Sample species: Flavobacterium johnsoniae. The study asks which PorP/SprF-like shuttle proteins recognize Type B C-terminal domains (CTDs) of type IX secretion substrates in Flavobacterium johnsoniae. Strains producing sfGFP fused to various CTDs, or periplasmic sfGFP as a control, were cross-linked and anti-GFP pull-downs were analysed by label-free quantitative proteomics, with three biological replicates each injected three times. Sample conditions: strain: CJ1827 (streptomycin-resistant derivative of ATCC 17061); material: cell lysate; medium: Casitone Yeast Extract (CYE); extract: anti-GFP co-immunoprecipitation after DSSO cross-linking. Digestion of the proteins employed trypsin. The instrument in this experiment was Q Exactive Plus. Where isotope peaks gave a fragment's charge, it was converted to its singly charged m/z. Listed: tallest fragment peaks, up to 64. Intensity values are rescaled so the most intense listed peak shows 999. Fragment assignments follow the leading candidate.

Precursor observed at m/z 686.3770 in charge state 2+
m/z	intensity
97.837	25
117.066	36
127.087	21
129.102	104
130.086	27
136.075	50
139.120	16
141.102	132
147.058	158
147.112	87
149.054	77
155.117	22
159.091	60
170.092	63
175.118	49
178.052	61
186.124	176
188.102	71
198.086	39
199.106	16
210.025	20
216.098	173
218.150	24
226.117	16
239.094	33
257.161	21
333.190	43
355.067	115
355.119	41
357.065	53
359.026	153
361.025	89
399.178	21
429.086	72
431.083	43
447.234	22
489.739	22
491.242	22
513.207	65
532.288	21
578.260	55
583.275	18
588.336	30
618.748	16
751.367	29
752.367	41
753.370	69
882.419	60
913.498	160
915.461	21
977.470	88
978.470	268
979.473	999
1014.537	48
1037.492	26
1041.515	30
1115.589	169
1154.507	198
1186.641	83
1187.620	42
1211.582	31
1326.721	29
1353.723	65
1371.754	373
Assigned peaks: {"y1": 147.11, "y2": 218.15, "y6": 588.34, "y9": 913.50, "y10": 1014.54, "y11": 1115.59, "y12": 1186.64, "b2": 257.16, "b10": 1041.52, "y1-H2O": 129.10, "y1-NH3": 130.09, "prec": 1371.75}
Plausible peptides:
- K[Carbamidomethyl]ATTPEVAADLAK, low
- [Carbamidomethyl]-KATTPEVAADLAK, low
The fragments leave the site open.
Taxon: Flavobacterium johnsoniae | Precursor neutral mass: 1370.739 Da